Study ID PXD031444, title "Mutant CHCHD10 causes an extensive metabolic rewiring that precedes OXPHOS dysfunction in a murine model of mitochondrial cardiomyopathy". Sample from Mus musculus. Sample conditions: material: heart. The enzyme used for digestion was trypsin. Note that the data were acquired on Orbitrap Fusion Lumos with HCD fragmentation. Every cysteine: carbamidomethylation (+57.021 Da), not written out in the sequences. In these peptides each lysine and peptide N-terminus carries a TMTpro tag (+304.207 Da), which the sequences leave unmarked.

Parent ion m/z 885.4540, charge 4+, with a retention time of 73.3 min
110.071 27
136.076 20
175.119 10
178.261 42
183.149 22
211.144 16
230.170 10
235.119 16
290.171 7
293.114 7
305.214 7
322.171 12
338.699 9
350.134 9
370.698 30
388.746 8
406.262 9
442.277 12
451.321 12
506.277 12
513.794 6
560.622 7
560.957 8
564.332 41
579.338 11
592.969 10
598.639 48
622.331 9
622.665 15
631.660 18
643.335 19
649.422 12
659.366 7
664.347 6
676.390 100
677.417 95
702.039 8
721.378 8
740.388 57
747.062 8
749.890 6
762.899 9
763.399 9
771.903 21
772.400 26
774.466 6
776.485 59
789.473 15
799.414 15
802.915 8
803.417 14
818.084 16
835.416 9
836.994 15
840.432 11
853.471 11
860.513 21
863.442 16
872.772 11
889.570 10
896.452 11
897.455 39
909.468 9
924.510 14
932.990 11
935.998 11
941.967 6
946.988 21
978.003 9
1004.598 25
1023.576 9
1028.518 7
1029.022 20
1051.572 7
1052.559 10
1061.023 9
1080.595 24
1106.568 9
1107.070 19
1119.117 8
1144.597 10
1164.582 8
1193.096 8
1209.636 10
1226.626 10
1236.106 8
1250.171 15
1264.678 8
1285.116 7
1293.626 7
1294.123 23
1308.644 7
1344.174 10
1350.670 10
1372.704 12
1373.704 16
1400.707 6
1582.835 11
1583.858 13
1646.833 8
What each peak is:
m/z 175.119: y1
m/z 506.277: y4
m/z 643.335: y5
m/z 322.171: y5(2+)
m/z 740.388: y6
m/z 370.698: y6(2+)
m/z 853.471: y7
m/z 924.510: y8
m/z 1144.597: y10
m/z 1646.833: y14
m/z 406.262: b1
m/z 564.332: b3
m/z 677.417: b4
m/z 776.485: b5
m/z 889.570: b6
m/z 1004.598: b7
m/z 840.432: b14(2+)
m/z 897.455: b15(2+)
m/z 946.988: b16(2+)
m/z 1226.626: b21(2+)
m/z 442.277: y4-CH4SO
m/z 579.338: y5-CH4SO
m/z 290.171: y5-CH4SO(2+)
m/z 676.390: y6-CH4SO
m/z 338.699: y6-CH4SO(2+)
m/z 789.473: y7-CH4SO
m/z 860.513: y8-CH4SO
m/z 1023.576: y9-CH4SO
m/z 1080.595: y10-CH4SO
m/z 1209.636: y11-CH4SO
m/z 1372.704: y12-CH4SO
m/z 1582.835: y14-CH4SO
m/z 649.422: a4
m/z 350.134: int(YEG)
m/z 110.071: immonium H
m/z 136.076: immonium Y
m/z 305.214: intact tag
m/z 1373.704: y12-CH4SO iso1
Potential peptides:
#1 TTGIVLDSGDGVTHNVPIYEGYALPHAIM(ox)R, carrying a sodium ion in place of a proton (+21.982 Da) at an undetermined site [0.90]
Observed mass: 3537.787 Da